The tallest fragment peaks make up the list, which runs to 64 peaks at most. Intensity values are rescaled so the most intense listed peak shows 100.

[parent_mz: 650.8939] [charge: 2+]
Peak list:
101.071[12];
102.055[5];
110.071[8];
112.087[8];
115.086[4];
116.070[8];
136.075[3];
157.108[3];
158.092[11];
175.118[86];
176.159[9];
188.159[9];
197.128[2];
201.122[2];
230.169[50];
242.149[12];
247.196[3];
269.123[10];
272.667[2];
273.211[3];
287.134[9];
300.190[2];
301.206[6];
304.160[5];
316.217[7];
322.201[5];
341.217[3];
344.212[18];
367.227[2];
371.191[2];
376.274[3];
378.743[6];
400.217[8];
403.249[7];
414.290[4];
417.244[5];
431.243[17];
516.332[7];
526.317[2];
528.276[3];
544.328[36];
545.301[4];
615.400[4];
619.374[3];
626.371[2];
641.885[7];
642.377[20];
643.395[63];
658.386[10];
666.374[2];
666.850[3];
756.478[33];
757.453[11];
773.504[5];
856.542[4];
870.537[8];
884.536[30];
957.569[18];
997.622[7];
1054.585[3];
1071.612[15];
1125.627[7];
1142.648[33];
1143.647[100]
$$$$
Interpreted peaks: 175.118 y_1 +R | 304.160 y_2 +E | 417.244 y_3 +L | 545.301 y_4 +Q | 658.386 y_5 +L | 757.453 y_6 +V | 870.537 y_7 +L | 957.569 y_8 +S | 344.212 b_1 +(tmt)-N | 431.243 b_2 +S | 544.328 b_3 +L | 643.395 b_4 +V | 756.478 b_5 +L | 884.536 b_6 +Q | 997.622 b_7 +L | 157.108 y_1-H2O | 158.092 y_1-NH3 | 287.134 y_2-NH3 | 400.217 y_3-NH3 | 528.276 y_4-NH3 | 526.317 b_3-H2O | 626.371 b_4-NH3 | 316.217 a_1 | 403.249 a_2 | 516.332 a_3 | 615.400 a_4 | 856.542 a_6 | 641.885 precursor-H2O++ | 642.377 precursor-NH3++ | 201.122 internal SL | 242.149 internal LQ | 300.190 internal SLV | 341.217 internal VLQ | 371.191 internal QLE | 101.071 imm. Q | 102.055 imm. E | 112.087 imm. R-NH3 | 230.169 tag ion
Proposed sequence: (tmt)-NSLVLQLER, probability 0.99
Mods: a TMT 6/10/11-plex tag on the N-terminus; Elemental formula: C54[13C]4H102N15[15N]O17; Intensity explained: 68%; Bonds covered: 8 of 8; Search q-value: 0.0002; Organism: Nematostella vectensis; Neutral mass: 1299.773 Da; Residues whose order the peaks leave open: none

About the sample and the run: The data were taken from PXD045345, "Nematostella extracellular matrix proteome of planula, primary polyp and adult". The sample was obtained from Nematostella vectensis. The sample: material: decellularized mesoglea (extracellular matrix). Cleaved with trypsin. The spectra were recorded on Q Exactive.